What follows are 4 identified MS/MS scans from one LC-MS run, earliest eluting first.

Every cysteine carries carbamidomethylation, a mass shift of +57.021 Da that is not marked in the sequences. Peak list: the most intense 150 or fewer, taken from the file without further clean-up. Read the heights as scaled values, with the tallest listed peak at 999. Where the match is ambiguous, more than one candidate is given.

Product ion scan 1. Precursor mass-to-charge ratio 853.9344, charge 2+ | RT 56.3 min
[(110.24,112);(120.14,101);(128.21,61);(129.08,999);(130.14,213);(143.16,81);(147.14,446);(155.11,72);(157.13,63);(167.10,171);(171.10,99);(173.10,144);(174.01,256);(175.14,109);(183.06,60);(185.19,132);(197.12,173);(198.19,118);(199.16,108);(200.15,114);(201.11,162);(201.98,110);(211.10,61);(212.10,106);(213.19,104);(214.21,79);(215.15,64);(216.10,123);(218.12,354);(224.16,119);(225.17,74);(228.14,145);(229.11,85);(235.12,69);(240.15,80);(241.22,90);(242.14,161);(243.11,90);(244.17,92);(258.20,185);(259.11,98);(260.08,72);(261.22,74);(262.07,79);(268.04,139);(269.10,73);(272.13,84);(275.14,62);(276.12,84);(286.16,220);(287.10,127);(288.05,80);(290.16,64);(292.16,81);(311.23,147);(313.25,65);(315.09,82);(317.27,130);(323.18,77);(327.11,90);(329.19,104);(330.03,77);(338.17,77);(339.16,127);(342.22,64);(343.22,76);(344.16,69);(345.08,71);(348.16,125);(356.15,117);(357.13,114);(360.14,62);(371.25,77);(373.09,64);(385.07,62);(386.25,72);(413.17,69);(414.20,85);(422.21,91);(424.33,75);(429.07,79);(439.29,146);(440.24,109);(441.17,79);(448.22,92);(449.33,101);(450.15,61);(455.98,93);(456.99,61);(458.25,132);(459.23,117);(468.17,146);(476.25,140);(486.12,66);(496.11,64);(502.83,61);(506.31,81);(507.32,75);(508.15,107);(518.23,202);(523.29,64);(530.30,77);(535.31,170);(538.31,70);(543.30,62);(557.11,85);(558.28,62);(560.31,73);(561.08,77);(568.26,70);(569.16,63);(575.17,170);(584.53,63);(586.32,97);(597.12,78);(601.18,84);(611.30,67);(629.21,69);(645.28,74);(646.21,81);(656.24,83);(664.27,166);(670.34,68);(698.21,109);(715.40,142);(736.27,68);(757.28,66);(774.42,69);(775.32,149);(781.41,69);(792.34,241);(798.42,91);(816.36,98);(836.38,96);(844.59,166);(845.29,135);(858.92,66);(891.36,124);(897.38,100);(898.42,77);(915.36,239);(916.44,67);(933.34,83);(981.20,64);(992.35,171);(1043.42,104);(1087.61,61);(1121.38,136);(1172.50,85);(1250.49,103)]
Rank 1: KLNTEETVQEW(diox)VAK
Conf.: 0.90
Could also be: none close
Calculated monoisotopic mass: 1705.8523 Da; Order not shown by the fragments: K1-L2
Labelled peaks: 147.14 y(1) | 218.12 y(2) | 317.27 y(3) | 535.31 y(4) | 664.27 y(5) | 792.34 y(6) | 891.36 y(7) | 992.35 y(8) | 1121.38 y(9) | 1250.49 y(10) | 242.14 b(2) | 356.15 b(3) | 586.32 b(5) | 715.40 b(6) | 816.36 b(7) | 915.36 b(8) | 1043.42 b(9) | 1172.50 b(10) | 129.08 y(1)-H2O | 200.15 y(2)-H2O | 201.11 y(2)-NH3 | 518.23 y(4)-NH3 | 774.42 y(6)-H2O | 775.32 y(6)-NH3 | 224.16 b(2)-H2O | 338.17 b(3)-H2O | 339.16 b(3)-NH3 | 439.29 b(4)-H2O | 568.26 b(5)-H2O | 698.21 b(6)-NH3 | 798.42 b(7)-H2O | 897.38 b(8)-H2O | 916.44 b(8) 13C

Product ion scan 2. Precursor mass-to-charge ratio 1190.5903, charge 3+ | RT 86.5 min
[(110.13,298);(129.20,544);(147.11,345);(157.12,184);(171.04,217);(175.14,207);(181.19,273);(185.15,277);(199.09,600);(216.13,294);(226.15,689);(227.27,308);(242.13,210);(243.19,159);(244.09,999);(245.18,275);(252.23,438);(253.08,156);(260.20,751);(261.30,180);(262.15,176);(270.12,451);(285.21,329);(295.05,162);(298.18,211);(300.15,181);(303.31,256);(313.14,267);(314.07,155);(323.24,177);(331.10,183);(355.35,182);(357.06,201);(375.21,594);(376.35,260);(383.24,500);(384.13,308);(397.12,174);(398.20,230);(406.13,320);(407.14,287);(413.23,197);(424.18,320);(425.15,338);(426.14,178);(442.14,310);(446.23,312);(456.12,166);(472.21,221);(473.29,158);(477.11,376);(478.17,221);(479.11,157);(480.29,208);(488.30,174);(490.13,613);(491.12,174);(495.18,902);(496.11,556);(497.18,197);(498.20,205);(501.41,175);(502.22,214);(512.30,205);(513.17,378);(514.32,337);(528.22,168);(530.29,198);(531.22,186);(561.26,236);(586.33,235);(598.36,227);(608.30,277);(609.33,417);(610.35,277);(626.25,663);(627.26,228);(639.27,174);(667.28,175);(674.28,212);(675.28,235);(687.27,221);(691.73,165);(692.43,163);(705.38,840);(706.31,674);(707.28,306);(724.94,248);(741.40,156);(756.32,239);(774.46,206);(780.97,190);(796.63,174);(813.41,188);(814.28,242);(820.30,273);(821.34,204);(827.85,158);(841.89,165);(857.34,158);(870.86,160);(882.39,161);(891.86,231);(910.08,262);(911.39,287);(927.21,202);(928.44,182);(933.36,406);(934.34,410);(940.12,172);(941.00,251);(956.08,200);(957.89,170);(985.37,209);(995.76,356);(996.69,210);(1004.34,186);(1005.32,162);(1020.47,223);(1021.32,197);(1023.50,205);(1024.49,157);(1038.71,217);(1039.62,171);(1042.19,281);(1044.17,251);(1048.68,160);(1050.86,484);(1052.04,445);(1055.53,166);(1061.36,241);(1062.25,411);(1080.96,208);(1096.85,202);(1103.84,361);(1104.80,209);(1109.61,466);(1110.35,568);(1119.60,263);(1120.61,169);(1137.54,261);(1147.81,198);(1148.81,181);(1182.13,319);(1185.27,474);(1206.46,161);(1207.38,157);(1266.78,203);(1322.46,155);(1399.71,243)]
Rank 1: ENPTALFHQVCGDRPATLLLESADIDSKDDLK with an M+1 precursor
Conf.: 0.85
Could also be: none close
Calculated monoisotopic mass: 3567.7515 Da; Order not shown by the fragments: E1-N2, P3-T4, F7-V10, C11-D13, P15-E21, A23-D24, S27-K28
Labelled peaks: 147.11 y(1) | 260.20 y(2) | 375.21 y(3) | 490.13 y(4) | 705.38 y(6) | 820.30 y(7) | 933.36 y(8) | 1119.60 y(10) | 1206.46 y(11) | 1050.86 y(19)++ | 244.09 b(2) | 442.14 b(4) | 513.17 b(5) | 626.25 b(6) | 1137.54 b(10) | 813.41 b(14)++ | 1182.13 b(21)++ | 242.13 y(2)-H2O | 472.21 y(4)-H2O | 424.18 b(4)-H2O | 425.15 b(4)-NH3 | 495.18 b(5)-H2O | 608.30 b(6)-H2O | 756.32 b(7)-NH3 | 1020.47 b(9)-H2O | 313.14 a(3) | 110.13 imm. H | 491.12 y(4) 13C | 627.26 b(6) 13C | 1120.61 y(10) 13C

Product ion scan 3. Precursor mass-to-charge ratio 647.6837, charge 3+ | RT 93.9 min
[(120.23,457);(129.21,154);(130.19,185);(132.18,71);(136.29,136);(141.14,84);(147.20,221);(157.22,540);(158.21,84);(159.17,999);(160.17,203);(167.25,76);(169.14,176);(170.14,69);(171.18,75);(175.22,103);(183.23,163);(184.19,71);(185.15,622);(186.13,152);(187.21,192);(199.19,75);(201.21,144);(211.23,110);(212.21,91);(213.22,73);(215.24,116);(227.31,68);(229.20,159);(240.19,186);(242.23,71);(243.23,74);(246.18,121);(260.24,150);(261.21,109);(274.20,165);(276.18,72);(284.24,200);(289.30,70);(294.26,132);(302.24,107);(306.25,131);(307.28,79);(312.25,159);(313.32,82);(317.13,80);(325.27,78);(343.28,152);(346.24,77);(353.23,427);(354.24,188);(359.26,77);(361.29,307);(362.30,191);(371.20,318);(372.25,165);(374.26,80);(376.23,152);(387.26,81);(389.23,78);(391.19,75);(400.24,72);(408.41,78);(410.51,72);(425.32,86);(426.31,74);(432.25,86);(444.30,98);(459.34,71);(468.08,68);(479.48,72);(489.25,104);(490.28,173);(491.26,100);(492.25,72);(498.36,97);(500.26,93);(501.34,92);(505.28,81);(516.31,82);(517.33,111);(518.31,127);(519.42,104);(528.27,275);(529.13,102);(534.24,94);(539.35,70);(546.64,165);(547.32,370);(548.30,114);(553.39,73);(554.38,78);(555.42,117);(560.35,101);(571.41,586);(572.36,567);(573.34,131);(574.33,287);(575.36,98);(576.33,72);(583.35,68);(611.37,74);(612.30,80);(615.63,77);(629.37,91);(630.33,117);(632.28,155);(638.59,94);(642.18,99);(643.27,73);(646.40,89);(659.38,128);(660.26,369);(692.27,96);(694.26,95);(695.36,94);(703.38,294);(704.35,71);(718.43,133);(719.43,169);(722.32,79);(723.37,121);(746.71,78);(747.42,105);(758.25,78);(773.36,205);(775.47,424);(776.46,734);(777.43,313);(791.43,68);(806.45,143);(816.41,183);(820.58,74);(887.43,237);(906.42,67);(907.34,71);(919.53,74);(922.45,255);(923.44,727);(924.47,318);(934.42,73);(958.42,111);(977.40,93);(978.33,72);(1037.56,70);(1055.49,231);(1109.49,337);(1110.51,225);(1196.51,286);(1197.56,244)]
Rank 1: (ac)-LEM(ox)DILIPAALEGQITR
Conf.: 0.90
Could also be: none close
Calculated monoisotopic mass: 1940.0289 Da; Order not shown by the fragments: L1-M3
Labelled peaks: 175.22 y(1) | 276.18 y(2) | 389.23 y(3) | 517.33 y(4) | 574.33 y(5) | 703.38 y(6) | 816.41 y(7) | 887.43 y(8) | 444.30 y(8)++ | 958.42 y(9) | 1055.49 y(10) | 432.25 b(3) | 547.32 b(4) | 660.26 b(5) | 773.36 b(6) | 371.20 y(3)-H2O | 500.26 y(4)-NH3 | 528.27 y(10)++ or b(9)++ | 632.28 a(5) or y(12)-H2O++ | 548.30 b(4) 13C | 575.36 y(5) 13C | 704.35 y(6) 13C

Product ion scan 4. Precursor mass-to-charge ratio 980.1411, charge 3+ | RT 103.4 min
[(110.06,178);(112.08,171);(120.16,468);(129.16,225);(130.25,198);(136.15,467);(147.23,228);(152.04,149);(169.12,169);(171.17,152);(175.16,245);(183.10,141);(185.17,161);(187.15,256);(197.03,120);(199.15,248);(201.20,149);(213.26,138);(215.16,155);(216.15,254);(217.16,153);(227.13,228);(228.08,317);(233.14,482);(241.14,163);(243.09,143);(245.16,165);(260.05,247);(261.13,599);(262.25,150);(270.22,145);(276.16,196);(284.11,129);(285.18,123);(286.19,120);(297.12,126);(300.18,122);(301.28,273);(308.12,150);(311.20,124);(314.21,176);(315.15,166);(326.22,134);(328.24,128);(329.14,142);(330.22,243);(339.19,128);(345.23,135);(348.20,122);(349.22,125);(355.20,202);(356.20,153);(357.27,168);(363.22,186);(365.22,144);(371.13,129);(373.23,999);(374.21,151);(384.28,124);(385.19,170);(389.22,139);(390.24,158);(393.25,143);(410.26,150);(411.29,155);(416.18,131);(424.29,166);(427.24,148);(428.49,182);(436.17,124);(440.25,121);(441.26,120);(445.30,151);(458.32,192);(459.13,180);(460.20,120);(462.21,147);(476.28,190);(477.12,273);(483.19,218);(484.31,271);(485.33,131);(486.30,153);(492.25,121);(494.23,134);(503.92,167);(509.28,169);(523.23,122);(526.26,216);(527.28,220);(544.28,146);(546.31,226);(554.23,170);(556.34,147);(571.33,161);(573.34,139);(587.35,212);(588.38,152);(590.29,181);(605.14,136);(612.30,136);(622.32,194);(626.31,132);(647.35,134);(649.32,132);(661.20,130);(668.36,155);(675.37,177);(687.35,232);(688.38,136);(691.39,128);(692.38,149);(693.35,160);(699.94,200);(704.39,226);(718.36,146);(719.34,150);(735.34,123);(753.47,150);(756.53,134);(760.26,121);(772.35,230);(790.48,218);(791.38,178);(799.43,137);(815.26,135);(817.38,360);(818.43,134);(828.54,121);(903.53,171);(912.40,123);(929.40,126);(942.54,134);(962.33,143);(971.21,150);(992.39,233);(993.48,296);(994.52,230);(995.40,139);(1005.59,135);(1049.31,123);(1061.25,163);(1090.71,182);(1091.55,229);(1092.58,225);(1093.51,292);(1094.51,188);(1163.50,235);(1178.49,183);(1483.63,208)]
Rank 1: GAVSLM(ox)EIPTTGETLDNVVCFWQPEK with an M+1 precursor
Conf.: 0.98
Could also be: none close
Calculated monoisotopic mass: 2936.3936 Da; Order not shown by the fragments: G1-V3, S4-E7, P9-V18, V19-F21, W22-Q23, E25-K26
Labelled peaks: 276.16 y(2) | 373.23 y(3) | 687.35 y(5) | 1093.51 y(8) | 1061.25 y(18)++ | 228.08 b(3) | 704.39 b(7) | 817.38 b(8) | 355.20 y(3)-H2O | 297.12 b(4)-H2O | 410.26 b(5)-H2O | 799.43 b(8)-H2O | 129.16 b(2) or y(1)-H2O | 120.16 imm. F | 374.21 y(3) 13C | 688.38 y(5) 13C | 1094.51 y(8) 13C

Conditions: Sample organism: Salmonella phage SPN3US. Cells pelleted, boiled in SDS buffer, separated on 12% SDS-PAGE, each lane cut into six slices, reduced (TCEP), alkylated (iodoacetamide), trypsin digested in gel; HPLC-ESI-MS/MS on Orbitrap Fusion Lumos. enzyme=trypsin. MS used: Orbitrap Fusion Lumos. Fragment tolerance: 0.5 m/z.